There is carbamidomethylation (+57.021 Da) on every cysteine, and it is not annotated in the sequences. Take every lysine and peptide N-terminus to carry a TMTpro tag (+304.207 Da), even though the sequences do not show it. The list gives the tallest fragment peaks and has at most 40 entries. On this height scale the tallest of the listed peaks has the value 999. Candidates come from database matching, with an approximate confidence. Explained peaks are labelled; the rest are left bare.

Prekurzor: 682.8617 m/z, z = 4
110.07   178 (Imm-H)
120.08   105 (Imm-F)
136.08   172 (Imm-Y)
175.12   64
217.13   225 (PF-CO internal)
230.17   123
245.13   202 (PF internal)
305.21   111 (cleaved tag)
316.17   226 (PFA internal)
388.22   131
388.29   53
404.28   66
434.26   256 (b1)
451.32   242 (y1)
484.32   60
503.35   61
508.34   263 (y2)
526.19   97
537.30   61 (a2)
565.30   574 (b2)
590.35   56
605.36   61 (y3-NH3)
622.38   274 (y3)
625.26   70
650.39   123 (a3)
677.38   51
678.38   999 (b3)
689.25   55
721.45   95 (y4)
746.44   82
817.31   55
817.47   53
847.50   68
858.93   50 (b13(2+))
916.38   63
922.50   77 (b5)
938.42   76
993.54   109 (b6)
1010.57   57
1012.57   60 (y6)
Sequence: EMIPFAVVGSDHEYQVNGK
ID confidence: confident, 99%
Formula: C110[13C]14H192N26[15N]4O36S
Precursor mass error: -0.4 ppm
Intensity explained: 77%
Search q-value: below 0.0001
Organism: Homo sapiens
Precursor neutral mass: 2727.418 Da
Stretches of unproven order: P4-F5, V7-E13, Y14-Q15

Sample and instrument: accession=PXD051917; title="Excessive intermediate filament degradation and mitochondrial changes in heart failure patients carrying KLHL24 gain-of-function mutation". The biological material was derived from Homo sapiens. The proteins were cleaved with trypsin. Acquired on Orbitrap Exploris 480 with HCD.